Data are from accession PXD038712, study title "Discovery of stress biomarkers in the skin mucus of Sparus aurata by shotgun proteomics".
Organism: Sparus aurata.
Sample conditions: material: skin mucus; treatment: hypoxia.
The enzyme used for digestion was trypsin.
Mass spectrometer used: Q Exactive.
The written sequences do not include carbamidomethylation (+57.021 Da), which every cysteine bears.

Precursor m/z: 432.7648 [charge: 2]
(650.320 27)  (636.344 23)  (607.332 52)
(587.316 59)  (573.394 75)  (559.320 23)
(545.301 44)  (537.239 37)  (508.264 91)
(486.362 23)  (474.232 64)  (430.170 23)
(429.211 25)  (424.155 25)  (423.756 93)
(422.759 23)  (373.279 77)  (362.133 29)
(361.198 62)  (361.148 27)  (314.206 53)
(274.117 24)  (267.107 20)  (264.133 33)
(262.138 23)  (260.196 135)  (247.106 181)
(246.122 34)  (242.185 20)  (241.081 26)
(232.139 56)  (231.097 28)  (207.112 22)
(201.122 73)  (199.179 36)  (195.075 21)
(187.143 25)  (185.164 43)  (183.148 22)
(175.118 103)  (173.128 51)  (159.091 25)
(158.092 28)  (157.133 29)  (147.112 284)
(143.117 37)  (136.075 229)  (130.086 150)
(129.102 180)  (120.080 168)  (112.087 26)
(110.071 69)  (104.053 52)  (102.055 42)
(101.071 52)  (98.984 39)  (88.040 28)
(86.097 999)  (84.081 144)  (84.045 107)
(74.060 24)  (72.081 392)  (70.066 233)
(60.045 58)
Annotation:
147.112  y1 +K
260.196  y2 +L
373.279  y3 +L
486.362  y4 +L
573.394  y5 +S
129.102  y1-H2O
130.086  y1-NH3
242.185  y2-H2O
274.117  b2-H2O
361.148  b3-H2O
362.133  b3-NH3
474.232  b4-H2O
587.316  b5-H2O
101.071  a1
264.133  a2
423.756  parent-H2O^2+
173.128  int SL-CO
201.122  int SL
314.206  int SLL
60.045  Imm-S
84.045  Imm-Q-NH3
84.081  Imm-K-NH3
86.097  Imm-L/I
136.075  Imm-Y
Proposed peptide: QYSLLLK, probability 99%
Chemical formula: C41H69N9O11; Calculated monoisotopic mass: 863.5117 Da; Precursor error: +3.9 ppm; Matched intensity: 57%; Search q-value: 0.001; Source protein: Basic leucine zipper and W2 domains 1a (BZW1, A0A671YUH8); Species: Sparus aurata; Residues the ladder does not order: Q1-Y2